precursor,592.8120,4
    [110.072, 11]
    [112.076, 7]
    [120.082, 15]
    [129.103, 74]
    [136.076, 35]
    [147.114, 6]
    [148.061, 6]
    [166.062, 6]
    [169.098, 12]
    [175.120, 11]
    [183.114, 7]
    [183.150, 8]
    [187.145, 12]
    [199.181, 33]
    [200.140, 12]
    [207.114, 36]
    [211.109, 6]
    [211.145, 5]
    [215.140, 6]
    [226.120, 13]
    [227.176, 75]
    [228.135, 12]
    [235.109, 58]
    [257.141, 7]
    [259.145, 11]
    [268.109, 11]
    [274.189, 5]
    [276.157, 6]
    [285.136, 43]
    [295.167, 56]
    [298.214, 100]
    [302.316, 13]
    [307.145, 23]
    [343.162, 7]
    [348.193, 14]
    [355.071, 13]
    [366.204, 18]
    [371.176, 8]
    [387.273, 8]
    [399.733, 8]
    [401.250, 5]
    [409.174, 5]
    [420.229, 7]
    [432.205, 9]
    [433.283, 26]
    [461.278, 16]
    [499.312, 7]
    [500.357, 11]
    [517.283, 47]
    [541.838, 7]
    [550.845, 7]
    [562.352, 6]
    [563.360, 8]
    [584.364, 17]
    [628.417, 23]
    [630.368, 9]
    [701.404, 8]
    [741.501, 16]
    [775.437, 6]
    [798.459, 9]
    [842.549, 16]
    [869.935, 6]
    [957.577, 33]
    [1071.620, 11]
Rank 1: FHFGESLSTHKGEIPALPLC(cam)K
Certainty: 90%
PTMs: carbamidomethylation on C20 | Formula: C108H166N28O30S | Precursor error: +6.1 ppm | Share of listed intensity explained: 26% | Bonds covered: 9 of 20 | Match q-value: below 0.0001
Ions assigned:
    [110.072, 11] "H immonium"
    [112.076, 7] "?"
    [120.082, 15] "F immonium"
    [129.103, 74] "y1-H2O"
    [136.076, 35] "?"
    [147.114, 6] "y1"
    [148.061, 6] "?"
    [166.062, 6] "?"
    [169.098, 12] "?"
    [175.120, 11] "?"
    [183.114, 7] "?"
    [183.150, 8] "?"
    [187.145, 12] "?"
    [199.181, 33] "?"
    [200.140, 12] "?"
    [207.114, 36] "?"
    [211.109, 6] "?"
    [211.145, 5] "?"
    [215.140, 6] "?"
    [226.120, 13] "?"
    [227.176, 75] "?"
    [228.135, 12] "?"
    [235.109, 58] "?"
    [257.141, 7] "a2"
    [259.145, 11] "y4^2"
    [268.109, 11] "?"
    [274.189, 5] "?"
    [276.157, 6] "?"
    [285.136, 43] "b2"
    [295.167, 56] "?"
    [298.214, 100] "?"
    [302.316, 13] "?"
    [307.145, 23] "y2"
    [343.162, 7] "?"
    [348.193, 14] "?"
    [355.071, 13] "?"
    [366.204, 18] "?"
    [371.176, 8] "?"
    [387.273, 8] "?"
    [399.733, 8] "y7^2"
    [401.250, 5] "?"
    [409.174, 5] "?"
    [420.229, 7] "y3"
    [432.205, 9] "b3"
    [433.283, 26] "?"
    [461.278, 16] "?"
    [499.312, 7] "?"
    [500.357, 11] "?"
    [517.283, 47] "y4"
    [541.838, 7] "?"
    [550.845, 7] "?"
    [562.352, 6] "?"
    [563.360, 8] "?"
    [584.364, 17] "?"
    [628.417, 23] "?"
    [630.368, 9] "y5"
    [701.404, 8] "y6"
    [741.501, 16] "?"
    [775.437, 6] "?"
    [798.459, 9] "y7"
    [842.549, 16] "?"
    [869.935, 6] "b16^2"
    [957.577, 33] "?"
    [1071.620, 11] "?"

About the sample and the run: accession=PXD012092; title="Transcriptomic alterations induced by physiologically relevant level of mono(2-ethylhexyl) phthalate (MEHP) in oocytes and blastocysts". The sample was obtained from Bos taurus. Sample details: material: in vitro matured oocytes (pool of 200). The protease used was trypsin. Data were collected on Q Exactive.